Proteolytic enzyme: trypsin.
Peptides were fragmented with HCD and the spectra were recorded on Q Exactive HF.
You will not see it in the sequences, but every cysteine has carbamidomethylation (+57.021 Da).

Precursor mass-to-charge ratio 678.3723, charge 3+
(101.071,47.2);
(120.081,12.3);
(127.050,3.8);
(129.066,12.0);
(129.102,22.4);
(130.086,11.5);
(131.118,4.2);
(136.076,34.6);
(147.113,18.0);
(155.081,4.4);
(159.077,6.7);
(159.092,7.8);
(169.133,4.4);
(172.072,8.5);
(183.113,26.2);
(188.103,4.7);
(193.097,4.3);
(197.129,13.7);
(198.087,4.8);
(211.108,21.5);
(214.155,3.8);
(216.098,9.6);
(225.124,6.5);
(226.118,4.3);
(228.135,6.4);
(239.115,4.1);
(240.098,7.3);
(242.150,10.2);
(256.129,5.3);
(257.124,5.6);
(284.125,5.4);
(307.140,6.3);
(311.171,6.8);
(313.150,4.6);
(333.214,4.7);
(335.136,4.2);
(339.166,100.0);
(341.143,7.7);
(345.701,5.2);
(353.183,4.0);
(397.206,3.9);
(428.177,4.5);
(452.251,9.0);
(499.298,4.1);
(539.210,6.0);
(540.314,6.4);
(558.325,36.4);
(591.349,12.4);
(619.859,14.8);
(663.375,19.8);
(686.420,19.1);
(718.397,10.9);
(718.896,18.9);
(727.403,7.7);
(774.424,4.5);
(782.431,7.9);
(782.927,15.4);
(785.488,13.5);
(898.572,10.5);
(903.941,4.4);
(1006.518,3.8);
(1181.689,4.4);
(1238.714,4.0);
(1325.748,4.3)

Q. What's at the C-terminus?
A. Lysine, written K.

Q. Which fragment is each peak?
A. 147.113 (y1 +K) | 333.214 (y3 +SV) | 1181.689 (y11) | 591.349 (y11++) | 1238.714 (y12 +G) | 619.859 (y12++) | 1325.748 (y13 +S) | 663.375 (y13++) | 727.403 (y14++ +Q) | 211.108 (b2 +(pyro)-QV) | 339.166 (b3 +Q) | 452.251 (b4 +L) | 129.102 (y1-H2O) | 130.086 (y1-NH3) | 718.397 (y14-H2O++) | 718.896 (y14-NH3++) | 782.431 (y15-H2O++) | 782.927 (y15-NH3++) | 193.097 (b2-H2O) | 183.113 (a2) | 311.171 (a3) | 155.081 (GP internal) | 159.077 (GT internal) | 188.103 (QS-CO internal) | 198.087 (QS-H2O internal) | 214.155 (QL-CO internal) | 216.098 (QS internal) | 226.118 (PQ internal) | 228.135 (VQ internal) | 242.150 (QL internal) | 256.129 (PGT internal) | 257.124 (QQ internal) | 101.071 (Q immonium)

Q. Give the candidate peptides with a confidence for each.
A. (pyro)-QVQLQQSGPQLVRPGTSVK [0.90]

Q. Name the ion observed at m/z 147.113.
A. m/z: 147.113 | Ion: y1 | Description: the last residue (K), charge 1+

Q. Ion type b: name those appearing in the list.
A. b2, b3 and b4.

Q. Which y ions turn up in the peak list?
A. y1, y3, y11, y12, y13 and y14.